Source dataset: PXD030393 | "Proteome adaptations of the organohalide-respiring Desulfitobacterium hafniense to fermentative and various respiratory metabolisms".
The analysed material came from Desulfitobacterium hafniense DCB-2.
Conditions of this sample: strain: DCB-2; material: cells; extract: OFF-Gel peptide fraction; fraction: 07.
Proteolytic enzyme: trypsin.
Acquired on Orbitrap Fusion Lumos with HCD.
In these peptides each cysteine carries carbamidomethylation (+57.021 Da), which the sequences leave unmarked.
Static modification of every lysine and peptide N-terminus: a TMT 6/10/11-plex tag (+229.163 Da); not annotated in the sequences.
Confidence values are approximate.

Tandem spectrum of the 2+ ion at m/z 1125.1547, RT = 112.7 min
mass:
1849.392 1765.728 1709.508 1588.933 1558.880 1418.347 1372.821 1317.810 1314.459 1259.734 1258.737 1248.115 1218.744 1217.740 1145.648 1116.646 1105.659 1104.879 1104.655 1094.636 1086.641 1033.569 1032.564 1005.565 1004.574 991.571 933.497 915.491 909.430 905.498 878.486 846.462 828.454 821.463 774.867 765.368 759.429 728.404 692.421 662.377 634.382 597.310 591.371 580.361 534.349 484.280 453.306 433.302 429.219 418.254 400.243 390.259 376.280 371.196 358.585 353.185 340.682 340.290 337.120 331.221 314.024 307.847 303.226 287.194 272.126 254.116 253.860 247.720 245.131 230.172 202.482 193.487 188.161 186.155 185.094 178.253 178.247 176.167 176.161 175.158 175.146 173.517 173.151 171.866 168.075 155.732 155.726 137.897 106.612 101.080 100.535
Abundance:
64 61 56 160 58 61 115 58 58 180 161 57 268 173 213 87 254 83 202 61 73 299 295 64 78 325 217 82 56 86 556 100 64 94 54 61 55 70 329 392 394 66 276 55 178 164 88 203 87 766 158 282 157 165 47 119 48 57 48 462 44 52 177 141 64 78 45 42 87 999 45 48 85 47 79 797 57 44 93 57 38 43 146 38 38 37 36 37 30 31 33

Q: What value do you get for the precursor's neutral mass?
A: Subtract 1.00728 from the m/z and multiply the result by 2: 2248.295 Da.

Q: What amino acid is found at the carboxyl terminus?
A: That is lysine (K).

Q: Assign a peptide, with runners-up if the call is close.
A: TSPFPSSVLLLGETGTGK
Probability correct: 0.99

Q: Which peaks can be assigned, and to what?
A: 185.09 int. SP | 230.17 cleaved tag | 245.13 int. PF | 254.12 int. PSS-H2O | 272.13 int. PSS | 303.23 a1 | 331.22 b1 | 371.20 int. PSSV | 376.28 y1 | 390.26 a2 | 400.24 b2-H2O | 418.25 b2 | 429.22 int. SPFP | 433.30 y2 | 484.28 int. PSSVL | 534.35 y3 | 591.37 y4 | 634.38 a4 | 662.38 b4 | 692.42 y5 | 759.43 b5 | 821.46 y6 | 828.45 b6-H2O | 846.46 b6 | 878.49 y7 | 905.50 a7 | 915.49 b7-H2O | 933.50 b7 | 991.57 y8 | 1004.57 a8 | 1032.56 b8 | 1033.57 b8 isotope | 1086.64 y9-H2O | 1104.66 y9 | 1105.66 y9 isotope | 1116.65 prec-NH3^2 | 1145.65 b9 | 1217.74 y10 | 1258.74 b10 | 1259.73 b10 isotope

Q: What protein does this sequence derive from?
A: Sigma54 specific transcriptional regulator, Fis family (Dhaf_4608, B8FXK8), residues 364 to 381.

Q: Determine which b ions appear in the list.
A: b1, b2, b4, b5, b6, b7, b8, b9 and b10.

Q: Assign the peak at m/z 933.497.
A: Peak at m/z 933.497, assigned b7: the first 7 residues (TSPFPSS), charge 1+.

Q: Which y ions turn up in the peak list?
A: y1, y2, y3, y4, y5, y6, y7, y8, y9 and y10.